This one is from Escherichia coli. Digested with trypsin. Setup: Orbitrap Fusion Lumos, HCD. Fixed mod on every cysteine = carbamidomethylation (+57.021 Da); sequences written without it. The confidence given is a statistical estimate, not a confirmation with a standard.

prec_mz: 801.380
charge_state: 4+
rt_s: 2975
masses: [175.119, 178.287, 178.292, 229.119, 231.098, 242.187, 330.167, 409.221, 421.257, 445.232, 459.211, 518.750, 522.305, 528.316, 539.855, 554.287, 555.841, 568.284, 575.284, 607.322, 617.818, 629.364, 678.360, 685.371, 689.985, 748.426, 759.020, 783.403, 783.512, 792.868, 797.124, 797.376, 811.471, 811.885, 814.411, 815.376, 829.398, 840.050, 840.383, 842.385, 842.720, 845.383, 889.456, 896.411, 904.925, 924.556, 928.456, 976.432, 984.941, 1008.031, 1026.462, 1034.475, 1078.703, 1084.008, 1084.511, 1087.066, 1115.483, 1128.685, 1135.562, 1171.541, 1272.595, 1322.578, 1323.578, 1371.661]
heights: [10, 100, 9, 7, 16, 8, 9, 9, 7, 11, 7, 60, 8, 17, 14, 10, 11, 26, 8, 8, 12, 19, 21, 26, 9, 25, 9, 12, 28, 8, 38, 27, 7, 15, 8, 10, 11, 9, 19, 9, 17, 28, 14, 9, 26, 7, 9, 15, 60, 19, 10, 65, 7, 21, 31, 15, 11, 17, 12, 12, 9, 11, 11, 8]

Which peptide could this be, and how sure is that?
ALHVGEAPNM(ox)VVCWGGHSINENEYLYAR
How sure: 99%

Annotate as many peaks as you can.
175.119: y1
409.221: y3
522.305: y4
685.371: y5
814.411: y6
928.456: y7
1171.541: y9
1371.661: y11
811.885: y14^2
904.925: y15^2
984.941: y16^2
1034.475: y17^2
689.985: y17^3
1084.008: y18^2
842.385: y21^3
421.257: b4
607.322: b6
678.360: b7
889.456: b9
445.232: b9^2
518.750: b10^2
1135.562: b11
568.284: b11^2
617.818: b12^2
759.020: b21^3
840.050: b23^3
896.411: y15-17^2
976.432: y16-17^2
797.124: prec-17^4
797.376: prec-17^4+i
840.383: b23^3+i
842.720: y21^3+i
1084.511: y18^2+i

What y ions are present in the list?
y1, y3, y4, y5, y6, y7, y9, y11, y14, y15, y16, y17, y18 and y21.

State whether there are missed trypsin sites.
Missed sites: 0.

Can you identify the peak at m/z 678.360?
m/z 678.360 is assigned as b7, that is, the first 7 residues (ALHVGEA), charge 1+.

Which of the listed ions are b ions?
b4, b6, b7, b9, b10, b11, b12, b21 and b23.